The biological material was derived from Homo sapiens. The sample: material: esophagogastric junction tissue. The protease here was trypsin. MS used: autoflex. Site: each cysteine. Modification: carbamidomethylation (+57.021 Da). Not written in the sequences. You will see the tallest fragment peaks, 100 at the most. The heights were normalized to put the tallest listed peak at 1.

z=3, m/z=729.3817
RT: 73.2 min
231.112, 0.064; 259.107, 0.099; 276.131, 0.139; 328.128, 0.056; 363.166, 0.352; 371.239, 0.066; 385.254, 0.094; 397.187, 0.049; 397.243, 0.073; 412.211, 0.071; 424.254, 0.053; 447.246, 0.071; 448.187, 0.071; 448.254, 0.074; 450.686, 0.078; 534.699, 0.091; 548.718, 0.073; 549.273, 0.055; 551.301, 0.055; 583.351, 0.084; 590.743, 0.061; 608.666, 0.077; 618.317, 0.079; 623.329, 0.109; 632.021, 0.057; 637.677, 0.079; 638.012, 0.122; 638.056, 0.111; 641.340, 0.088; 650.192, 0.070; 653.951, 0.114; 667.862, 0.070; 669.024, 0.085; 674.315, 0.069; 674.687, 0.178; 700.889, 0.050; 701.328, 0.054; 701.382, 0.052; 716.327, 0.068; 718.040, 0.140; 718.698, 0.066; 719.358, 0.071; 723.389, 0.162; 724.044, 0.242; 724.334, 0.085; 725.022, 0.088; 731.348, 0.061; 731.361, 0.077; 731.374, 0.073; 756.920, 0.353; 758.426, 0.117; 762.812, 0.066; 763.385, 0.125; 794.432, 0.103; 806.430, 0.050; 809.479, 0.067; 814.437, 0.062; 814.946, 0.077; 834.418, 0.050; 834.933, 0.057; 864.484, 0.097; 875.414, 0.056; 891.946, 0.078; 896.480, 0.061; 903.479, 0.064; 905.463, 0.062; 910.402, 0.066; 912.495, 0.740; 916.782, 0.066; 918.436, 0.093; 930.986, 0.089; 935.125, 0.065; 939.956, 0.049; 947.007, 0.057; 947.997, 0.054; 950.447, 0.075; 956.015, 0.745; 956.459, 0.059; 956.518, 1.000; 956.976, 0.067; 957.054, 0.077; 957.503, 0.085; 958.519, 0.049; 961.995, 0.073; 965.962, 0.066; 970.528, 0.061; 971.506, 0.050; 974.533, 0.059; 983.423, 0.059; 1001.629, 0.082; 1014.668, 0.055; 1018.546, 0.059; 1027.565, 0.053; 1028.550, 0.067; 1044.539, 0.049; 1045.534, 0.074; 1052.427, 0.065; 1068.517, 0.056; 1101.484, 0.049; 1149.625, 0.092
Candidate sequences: {"FQSPVDIRPQLAAFCPALR": 0.90}
Modified residues: only the fixed ones
Theoretical neutral mass: 2185.1466 Da
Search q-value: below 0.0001
Measured neutral mass: 2185.123 Da
Stretches of unproven order: F1-Q2, P4-V5, I7-Q10, F14-R19
Peak assignments: [(259.107, "b2-NH3"), (276.131, "b2"), (363.166, "b3"), (608.666, "y16+++"), (637.677, "y17+++"), (638.012, "y17+++ isotope"), (641.340, "b11++"), (667.862, "b12-H2O++"), (674.315, "b6"), (723.389, "prec-H2O+++"), (756.920, "y13++"), (763.385, "y6"), (814.437, "y14++"), (814.946, "y14++ isotope"), (834.418, "y7"), (903.479, "y16-H2O++"), (905.463, "y8"), (912.495, "y16++"), (947.007, "y17-H2O++"), (956.015, "y17++"), (956.518, "y17++ isotope"), (1018.546, "y9")]